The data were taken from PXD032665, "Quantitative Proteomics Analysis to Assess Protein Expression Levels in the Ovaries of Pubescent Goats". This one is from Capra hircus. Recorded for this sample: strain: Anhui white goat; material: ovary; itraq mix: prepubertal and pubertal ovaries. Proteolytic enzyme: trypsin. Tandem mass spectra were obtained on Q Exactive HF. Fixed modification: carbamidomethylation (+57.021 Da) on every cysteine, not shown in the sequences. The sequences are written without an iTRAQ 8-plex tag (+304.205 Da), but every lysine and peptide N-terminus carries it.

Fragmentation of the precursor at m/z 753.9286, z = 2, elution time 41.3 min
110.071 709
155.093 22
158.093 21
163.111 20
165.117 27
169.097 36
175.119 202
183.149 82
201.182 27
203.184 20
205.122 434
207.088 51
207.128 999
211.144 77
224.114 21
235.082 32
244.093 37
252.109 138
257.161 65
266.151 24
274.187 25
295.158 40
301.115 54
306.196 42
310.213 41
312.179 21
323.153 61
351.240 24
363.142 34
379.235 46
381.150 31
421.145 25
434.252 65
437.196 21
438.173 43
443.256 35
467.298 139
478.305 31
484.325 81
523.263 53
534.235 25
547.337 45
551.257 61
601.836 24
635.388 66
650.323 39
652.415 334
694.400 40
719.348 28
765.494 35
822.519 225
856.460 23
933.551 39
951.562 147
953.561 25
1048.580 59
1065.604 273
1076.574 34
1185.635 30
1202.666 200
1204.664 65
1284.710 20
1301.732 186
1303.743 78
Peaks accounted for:
- 175.119: y1 +R
- 274.187: y2 +V
- 484.325: y4 +PI
- 652.415: y6 +PA
- 765.494: y7 +L
- 822.519: y8 +G
- 951.562: y9 +E
- 1065.604: y10 +N
- 158.093: y1-NH3
- 257.161: y2-NH3
- 467.298: y4-NH3
- 635.388: y6-NH3
- 933.551: y9-H2O
- 1048.580: y10-NH3
- 266.151: int PAP
- 301.115: int NEG
- 310.213: int PIV
- 379.235: int LPAP
- 478.305: int PAPIV
- 110.071: immonium H
Sequences that fit:
1) HNEGLPAPIVR, probability 0.90
Modified residues: only the fixed ones; Mass error: -12.9 ppm; Share of listed intensity explained: 43%; Bond coverage: 8 of 10